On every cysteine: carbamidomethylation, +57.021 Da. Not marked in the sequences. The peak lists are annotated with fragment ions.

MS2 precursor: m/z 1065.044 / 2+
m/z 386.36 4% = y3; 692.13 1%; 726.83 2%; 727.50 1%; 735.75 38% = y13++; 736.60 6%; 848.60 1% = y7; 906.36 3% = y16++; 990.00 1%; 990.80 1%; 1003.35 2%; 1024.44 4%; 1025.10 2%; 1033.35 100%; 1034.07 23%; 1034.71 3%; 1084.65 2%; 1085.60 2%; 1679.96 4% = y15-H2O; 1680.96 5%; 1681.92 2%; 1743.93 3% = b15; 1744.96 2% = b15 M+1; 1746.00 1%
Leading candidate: [+42.0106]-M[+15.9949]ELLDSPAPLRPLHDNPR
Match confidence: fairly high, 90%
Modifications: acetylation on the N-terminus and oxidation on M1
Monoisotopic mass: 2128.0735 Da
Share of listed intensity explained: 26%
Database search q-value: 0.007
Measured neutral mass: 2128.073 Da
Order not fixed by the main ion series: M1-E2, L3-D5, S6-R11, P12-D15, N16-R18

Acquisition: Species sampled: Gallus gallus. Digested with trypsin. Data were collected on LTQ Orbitrap Velos. Fragments were measured at unit resolution, so match them within 0.5 m/z.